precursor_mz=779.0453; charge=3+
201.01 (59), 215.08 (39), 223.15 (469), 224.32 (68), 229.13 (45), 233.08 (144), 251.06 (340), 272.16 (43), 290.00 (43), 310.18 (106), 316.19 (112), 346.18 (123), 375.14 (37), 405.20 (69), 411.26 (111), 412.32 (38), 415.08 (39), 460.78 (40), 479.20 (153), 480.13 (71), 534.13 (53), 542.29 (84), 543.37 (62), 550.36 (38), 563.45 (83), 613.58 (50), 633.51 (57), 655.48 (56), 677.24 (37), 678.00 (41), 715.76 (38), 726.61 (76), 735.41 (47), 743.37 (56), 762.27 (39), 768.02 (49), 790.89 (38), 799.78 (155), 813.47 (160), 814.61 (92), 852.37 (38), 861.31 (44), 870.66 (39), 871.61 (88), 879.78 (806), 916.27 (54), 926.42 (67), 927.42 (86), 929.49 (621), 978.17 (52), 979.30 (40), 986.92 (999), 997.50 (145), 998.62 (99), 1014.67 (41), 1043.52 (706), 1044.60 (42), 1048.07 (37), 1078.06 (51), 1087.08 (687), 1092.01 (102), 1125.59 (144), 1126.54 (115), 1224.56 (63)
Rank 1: YSLDVC[+57.0215]EDEVKALSALMTYK - 99%
Chemical formula: C102H163N23O35S2
Theoretical neutral mass: 2334.1123 Da
Matched intensity: 53%
Bond coverage: 14 of 19
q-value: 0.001
Species: Caenorhabditis elegans
Precursor neutral mass: 2334.114 Da
Order not fixed by the main ion series: Y1-S2, E7-E9, S14-A15, Y19-K20
Fragment matches:
y17²⁺: 986.92
y15²⁺: 879.78
a2: 223.15
b2: 251.06
y7: 813.47
y14²⁺: 799.78
b4: 479.20
y9: 997.50
y10: 1125.59
b2-H2O: 233.08
b3-H2O: 346.18
y10 13C: 1126.54
y3: 411.26
y2: 310.18
y9 13C: 998.62
y7 13C: 814.61
y4: 542.29
y10²⁺: 563.45
y8: 926.42
y11: 1224.56
y5: 655.48
y3 13C: 412.32

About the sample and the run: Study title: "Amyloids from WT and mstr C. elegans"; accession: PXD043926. Species sampled: Caenorhabditis elegans. The digest was prepared with trypsin. The fragmentation method was HCD, and the measurements were made on Orbitrap Fusion Lumos. MS2 resolution: low (0.5 m/z tolerance).